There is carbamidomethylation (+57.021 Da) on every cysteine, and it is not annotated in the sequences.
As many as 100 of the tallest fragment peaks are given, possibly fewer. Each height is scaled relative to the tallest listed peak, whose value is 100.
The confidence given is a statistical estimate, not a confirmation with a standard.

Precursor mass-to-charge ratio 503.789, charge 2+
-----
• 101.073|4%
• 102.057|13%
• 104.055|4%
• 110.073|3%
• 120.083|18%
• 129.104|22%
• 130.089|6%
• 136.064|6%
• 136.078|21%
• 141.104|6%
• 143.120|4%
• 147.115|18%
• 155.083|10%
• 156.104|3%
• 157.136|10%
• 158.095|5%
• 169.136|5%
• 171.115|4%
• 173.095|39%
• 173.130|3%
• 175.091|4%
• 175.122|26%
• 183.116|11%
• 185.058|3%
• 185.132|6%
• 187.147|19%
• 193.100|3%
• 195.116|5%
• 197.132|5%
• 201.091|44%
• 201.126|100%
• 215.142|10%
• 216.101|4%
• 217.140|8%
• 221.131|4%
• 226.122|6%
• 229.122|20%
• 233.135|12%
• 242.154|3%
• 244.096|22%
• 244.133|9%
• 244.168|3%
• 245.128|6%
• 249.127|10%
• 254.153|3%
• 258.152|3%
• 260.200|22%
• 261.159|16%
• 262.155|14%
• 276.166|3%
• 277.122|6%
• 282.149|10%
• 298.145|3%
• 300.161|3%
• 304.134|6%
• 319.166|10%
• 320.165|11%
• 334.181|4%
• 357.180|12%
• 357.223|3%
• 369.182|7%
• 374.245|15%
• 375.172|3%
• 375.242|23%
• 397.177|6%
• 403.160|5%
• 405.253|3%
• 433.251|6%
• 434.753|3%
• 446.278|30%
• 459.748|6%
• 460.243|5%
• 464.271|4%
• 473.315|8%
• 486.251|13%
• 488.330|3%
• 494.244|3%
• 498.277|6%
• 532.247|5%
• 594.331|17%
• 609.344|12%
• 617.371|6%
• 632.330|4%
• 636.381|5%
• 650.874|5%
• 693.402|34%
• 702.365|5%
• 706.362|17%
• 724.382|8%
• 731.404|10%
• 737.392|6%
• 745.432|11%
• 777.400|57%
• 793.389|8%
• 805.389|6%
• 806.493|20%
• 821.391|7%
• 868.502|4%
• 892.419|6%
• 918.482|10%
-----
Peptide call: AEIGYVLNK
Confidence: 99%
Elemental formula: C46H75N11O14 | Theoretical neutral mass: 1005.5495 Da | Cleavages seen: 7 of 8 | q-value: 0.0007 | Species: Brochothrix thermosphacta | Measured neutral mass: 1005.563 Da | Residues the ladder does not order: A1-E2
Ion assignments:
| m/z | ion |
|---|---|
| 201.091 | b2 |
| 173.095 | a2 |
| 693.402 | y6 |
| 129.104 | y1-18 |
| 136.078 | Imm-Y |
| 806.493 | y7 |
| 147.115 | y1 |
| 261.159 | y2 |
| 374.245 | y3 |
| 102.057 | Imm-E |
| 320.165 | internal GYV |
| 282.149 | internal EIG-18 |
| 244.133 | y2-17 |
| 473.315 | y4 |
| 130.089 | y1-17 |
| 433.251 | internal IGYV |
| 636.381 | y5 |
| 334.181 | internal IGY |
| 300.161 | internal EIG |

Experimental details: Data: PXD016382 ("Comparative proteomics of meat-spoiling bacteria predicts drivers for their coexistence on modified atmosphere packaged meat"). Sample details: material: bacterial cells; medium: meat simulation medium; time: exponential growth phase. Digest: trypsin. Acquisition: HCD on Q Exactive HF-X.